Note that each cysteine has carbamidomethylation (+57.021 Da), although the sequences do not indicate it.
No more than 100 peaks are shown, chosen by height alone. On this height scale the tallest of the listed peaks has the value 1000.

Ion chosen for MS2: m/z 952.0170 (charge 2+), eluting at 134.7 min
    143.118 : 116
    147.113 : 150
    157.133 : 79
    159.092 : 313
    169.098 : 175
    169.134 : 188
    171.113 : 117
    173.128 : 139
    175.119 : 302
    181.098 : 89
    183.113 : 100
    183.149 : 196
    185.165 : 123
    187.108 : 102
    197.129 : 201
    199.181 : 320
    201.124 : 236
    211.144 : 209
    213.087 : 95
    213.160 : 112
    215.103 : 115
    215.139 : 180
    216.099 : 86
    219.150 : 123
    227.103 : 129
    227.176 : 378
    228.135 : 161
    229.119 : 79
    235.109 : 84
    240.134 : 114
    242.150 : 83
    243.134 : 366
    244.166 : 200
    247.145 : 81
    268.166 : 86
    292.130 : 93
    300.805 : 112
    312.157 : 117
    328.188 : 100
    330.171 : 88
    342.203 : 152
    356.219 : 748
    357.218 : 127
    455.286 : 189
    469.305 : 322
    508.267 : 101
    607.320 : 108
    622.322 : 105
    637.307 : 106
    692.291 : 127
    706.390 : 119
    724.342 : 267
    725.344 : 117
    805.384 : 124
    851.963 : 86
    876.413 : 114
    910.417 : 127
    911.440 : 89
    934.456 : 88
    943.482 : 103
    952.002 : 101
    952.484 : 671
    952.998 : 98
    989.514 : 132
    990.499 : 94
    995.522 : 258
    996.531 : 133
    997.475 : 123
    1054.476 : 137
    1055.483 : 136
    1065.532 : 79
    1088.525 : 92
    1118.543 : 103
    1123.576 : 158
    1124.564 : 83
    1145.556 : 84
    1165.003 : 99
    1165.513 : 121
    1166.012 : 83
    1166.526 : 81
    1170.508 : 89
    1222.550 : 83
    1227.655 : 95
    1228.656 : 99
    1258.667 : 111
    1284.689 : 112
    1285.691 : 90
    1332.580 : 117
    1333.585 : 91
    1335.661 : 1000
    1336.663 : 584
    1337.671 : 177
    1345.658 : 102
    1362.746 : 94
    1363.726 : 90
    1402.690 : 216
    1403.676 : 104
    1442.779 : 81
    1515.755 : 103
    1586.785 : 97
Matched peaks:
  147.113 y1
  622.322 y5
  995.522 y8
  1123.576 y10
  1335.661 y12
  227.176 b2
  356.219 b3
  469.305 b4
  199.181 a2
  312.157 int(VPD)
  342.203 int(ELV)
  455.286 int(IELV)
  357.218 b3 isotope
  996.531 y8 isotope
  1336.663 y12 isotope
  1337.671 y12 2nd isotope
Candidate peptides: {"IIELVPDGAPYITCITK": "almost certain, 99%"}
Modifications: only the fixed ones
Formula: C87H143N19O26S
Calculated monoisotopic mass: 1902.0172 Da
Error: +1.2 ppm
Matched intensity: 31%
Bonds covered: 8 of 16
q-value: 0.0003

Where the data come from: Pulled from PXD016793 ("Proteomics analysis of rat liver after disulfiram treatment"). Biological source: Rattus norvegicus. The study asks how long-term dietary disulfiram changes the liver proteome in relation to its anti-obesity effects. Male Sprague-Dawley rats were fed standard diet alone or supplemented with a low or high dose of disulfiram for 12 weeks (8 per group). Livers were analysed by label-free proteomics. Recorded for this sample: strain: Sprague-Dawley; material: liver; treatment: disulfiram; dose: 100 mg/kg body weight; medium: standard diet; time: 12 weeks. Peptides were produced with trypsin as the protease. Tandem mass spectra were obtained on Q Exactive by means of HCD fragmentation.